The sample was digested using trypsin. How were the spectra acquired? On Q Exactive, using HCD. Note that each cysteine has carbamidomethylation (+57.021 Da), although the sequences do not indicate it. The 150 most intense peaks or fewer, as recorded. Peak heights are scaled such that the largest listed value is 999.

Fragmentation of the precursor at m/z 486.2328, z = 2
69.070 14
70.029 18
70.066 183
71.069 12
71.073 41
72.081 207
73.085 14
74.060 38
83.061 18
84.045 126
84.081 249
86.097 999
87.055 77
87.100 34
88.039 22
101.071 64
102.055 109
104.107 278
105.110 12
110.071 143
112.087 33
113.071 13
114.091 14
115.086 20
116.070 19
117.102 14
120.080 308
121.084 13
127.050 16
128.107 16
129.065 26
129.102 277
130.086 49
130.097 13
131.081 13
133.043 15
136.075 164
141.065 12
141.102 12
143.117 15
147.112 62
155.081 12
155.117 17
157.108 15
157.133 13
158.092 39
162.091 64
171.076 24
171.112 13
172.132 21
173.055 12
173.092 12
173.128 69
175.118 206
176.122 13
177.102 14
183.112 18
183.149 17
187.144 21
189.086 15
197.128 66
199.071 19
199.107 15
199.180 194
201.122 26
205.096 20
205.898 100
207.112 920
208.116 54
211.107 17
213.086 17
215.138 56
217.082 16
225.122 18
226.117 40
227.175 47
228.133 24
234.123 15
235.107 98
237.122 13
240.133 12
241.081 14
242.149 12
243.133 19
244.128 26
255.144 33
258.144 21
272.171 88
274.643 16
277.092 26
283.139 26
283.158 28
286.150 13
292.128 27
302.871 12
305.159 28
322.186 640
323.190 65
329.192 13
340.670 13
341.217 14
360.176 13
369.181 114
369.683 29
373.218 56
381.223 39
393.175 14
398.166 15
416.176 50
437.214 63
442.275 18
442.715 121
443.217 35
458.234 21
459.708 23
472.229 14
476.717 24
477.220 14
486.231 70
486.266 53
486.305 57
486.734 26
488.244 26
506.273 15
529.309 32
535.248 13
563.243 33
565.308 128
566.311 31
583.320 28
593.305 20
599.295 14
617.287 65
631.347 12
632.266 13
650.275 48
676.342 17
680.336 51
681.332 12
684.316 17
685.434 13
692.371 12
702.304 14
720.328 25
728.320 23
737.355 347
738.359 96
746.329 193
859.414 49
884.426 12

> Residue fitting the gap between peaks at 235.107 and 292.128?
Difference 57.021, in line with glycine (G) (residue mass 57.021).

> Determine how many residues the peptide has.
Residues: 8.

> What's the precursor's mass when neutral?
The calculation (m/z − 1.00728) × 2 returns 970.451 Da.

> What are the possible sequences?
SFGDKDFR
Match confidence: almost certain

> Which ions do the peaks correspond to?
207.112 -> a2; 322.186 -> y2; 737.355 -> y6; 120.080 -> imm. F; 84.081 -> imm. K-NH3; 175.118 -> y1; 565.308 -> y4; 442.715 -> y7²⁺; 369.181 -> y6²⁺; 235.107 -> b2; 738.359 -> y6 iso1; 486.231 -> precursor²⁺; 323.190 -> y2 iso1; 437.214 -> y3; 208.116 -> a2 iso1; 680.336 -> y5; 416.176 -> internal GDKD; 650.275 -> b6; 158.092 -> y1-NH3; 443.217 -> y7²⁺ iso1; 112.087 -> imm. R-NH3; 566.311 -> y4 iso1; 369.683 -> y6²⁺ iso1; 305.159 -> y2-NH3; 283.158 -> y4²⁺; 292.128 -> b3; 486.734 -> precursor²⁺ iso1; 720.328 -> y6-NH3; 88.039 -> imm. D; 274.643 -> y4-NH3²⁺; 157.108 -> y1-H2O; 121.084 -> imm. F iso1; 360.176 -> y6-H2O²⁺; 340.670 -> y5²⁺; 632.266 -> b6-H2O; 176.122 -> y1 iso1; 535.248 -> b5; 884.426 -> y7

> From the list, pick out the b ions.
b2, b3, b5 and b6.